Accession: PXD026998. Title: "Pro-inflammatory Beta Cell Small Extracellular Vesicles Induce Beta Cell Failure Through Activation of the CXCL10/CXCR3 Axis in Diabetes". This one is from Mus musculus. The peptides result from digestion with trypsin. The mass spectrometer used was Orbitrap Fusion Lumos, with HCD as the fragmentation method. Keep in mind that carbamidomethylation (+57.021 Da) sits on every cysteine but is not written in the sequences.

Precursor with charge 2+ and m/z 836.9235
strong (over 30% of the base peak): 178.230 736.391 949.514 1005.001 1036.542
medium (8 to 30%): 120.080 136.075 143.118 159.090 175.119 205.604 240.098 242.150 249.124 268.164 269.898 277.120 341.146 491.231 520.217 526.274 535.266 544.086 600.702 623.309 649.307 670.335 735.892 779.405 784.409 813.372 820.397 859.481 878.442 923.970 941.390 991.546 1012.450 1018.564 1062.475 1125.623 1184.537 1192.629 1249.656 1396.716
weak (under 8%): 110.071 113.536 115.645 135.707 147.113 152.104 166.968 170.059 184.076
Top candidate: EFFGGVSGLTVEQFR - 99%
Formula: C77H113N19O23 | Precursor mass error: +4.0 ppm | Bonds covered: 7 of 14
Peaks accounted for:
  120.080 imm(F)
  175.119 y1
  249.124 a2
  277.120 b2
  520.217 b5-H2O
  779.405 y6
  949.514 y8
  1036.542 y9
  1192.629 y11
  1249.656 y12
  1396.716 y13